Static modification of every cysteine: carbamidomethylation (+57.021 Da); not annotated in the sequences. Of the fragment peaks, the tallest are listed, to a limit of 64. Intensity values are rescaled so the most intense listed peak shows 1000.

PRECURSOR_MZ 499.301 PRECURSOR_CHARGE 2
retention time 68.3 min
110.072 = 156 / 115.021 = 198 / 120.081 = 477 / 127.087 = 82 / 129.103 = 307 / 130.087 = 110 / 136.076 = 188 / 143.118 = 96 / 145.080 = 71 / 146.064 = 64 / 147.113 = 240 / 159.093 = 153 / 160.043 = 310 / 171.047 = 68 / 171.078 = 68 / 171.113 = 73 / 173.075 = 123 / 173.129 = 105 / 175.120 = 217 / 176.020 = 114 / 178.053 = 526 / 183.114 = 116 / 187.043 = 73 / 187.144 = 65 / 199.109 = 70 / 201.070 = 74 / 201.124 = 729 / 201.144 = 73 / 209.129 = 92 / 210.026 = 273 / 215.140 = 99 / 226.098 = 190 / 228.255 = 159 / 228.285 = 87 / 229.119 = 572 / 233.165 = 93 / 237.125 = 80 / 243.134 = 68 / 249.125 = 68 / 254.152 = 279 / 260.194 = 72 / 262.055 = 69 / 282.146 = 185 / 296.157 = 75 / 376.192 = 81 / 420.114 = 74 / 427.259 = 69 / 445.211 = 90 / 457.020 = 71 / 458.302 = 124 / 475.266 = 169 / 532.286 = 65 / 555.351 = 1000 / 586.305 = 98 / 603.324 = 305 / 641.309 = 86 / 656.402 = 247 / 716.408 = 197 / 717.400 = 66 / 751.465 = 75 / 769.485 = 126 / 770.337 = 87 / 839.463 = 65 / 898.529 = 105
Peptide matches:
1. VELTPPTLK (high)
Modified residues: none
Formula: C46H80N10O14
Backbone bonds with an ion: 7 of 8
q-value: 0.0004
Protein match: ditrans,polycis-polyprenyl diphosphate synthase [(2E,6E)-farnesyldiphosphate specific] (DBV15_11456, A0A4S2KL39)
Location: 348-356
Observed mass: 996.587 Da
Order not shown by the fragments: P6-T7
Peaks accounted for:
y1-H2O	129.103
y1-NH3	130.087
y1	147.113
a2	201.124
b2	229.119
y2	260.194
y4	458.302
y5	555.351
y6	656.402
y7-H2O	751.465
y7	769.485
y8	898.529

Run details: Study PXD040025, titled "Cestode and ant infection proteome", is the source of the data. The material is from Temnothorax nylanderi. The sample was digested using trypsin. Measured on Q Exactive HF (HCD).